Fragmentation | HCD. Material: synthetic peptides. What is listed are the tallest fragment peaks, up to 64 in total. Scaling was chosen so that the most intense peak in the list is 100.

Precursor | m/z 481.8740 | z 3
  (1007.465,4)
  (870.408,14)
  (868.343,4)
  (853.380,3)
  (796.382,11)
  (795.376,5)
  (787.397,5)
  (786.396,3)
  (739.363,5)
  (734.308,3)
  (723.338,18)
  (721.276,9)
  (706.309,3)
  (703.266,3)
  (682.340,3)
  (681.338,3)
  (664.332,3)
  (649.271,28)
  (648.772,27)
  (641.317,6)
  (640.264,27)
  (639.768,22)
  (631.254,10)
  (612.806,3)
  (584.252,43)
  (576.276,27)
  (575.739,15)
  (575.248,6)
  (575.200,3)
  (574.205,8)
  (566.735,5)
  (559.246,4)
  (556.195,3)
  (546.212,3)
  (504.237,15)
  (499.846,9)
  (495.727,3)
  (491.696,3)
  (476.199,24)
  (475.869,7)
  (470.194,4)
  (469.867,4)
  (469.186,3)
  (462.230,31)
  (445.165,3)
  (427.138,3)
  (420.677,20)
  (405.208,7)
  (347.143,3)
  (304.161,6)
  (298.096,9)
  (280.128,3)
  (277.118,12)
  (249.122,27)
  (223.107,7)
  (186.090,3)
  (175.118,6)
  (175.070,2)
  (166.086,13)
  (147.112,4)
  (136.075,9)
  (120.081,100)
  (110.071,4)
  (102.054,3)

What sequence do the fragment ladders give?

The precursor appears at m/z 481.8740 with charge 3+; its neutral mass is 1442.600 Da.

Reading the y ions from the C-terminus, with water plus a proton (19.018) as the start:
y1 175.118: +156.100 = R
y2 304.161: +129.043 = E
y3 405.208: +101.047 = T
y4 462.230: +57.022 = G
y5 576.276: +114.046 = N
y6 723.338: +147.062 = F
y7 870.408: +147.070 = F
y8 1007.465: +137.057 = H
From the last y ion up to MH+: 436.14 = a gap (residues unknown)

The b ions, taken from the N-terminus, build up from a proton (1.007):
b2 277.118: +276.111 = a gap, perhaps E + F
b4 574.205: +297.087 = a gap, perhaps C(+57.02) + H
b5 721.276: +147.071 = F
b6 868.343: +147.067 = F

Joining the ladders at b 277.118 and y 1007.465: 160.03 = C(+57.02)

The steps fix <gap 276.111>C(+57.02)HFFNGTER, where a mass stands for residues that they leave open.

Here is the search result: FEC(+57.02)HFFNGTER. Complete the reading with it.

276.111: FE, 276.111 by calculation
Peptide mass: 1442.604 Da (calculated).

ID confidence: 0.99
Explained peaks: 120.081: immonium F | 584.252: y9 2+ | 462.230: y4 | 649.271: y10 2+ isotope | 576.276: y5 | 648.772: y10 2+ | 640.264: y10-NH3 2+ | 249.122: a2 | 476.199: prec-NH3 3+ | 639.768: y10-H2O 2+ | 723.338: y6 | 575.739: y9-NH3 2+ | 504.237: y8 2+ | 870.408: y7 | 277.118: b2 | 298.096: int. C(+57.02)H | 721.276: b5 | 574.205: b4 | 475.869: prec-H2O 3+ | 405.208: y3 | 223.107: y4-NH3 2+ | 575.248: y9-H2O 2+ | 175.118: y1 | 304.161: y2 | 110.071: immonium H | 868.343: b6 | 559.246: y5-NH3 | 1007.465: y8 | 491.696: b7 2+ | 546.212: a4 | 706.309: y6-NH3 | 102.054: immonium E | 280.128: y5-NH3 2+ | 427.138: int. EC(+57.02)H | 445.165: int. C(+57.02)HF | 556.195: b4-H2O | 495.727: y8-NH3 2+ | 853.380: y7-NH3 | 703.266: b5-H2O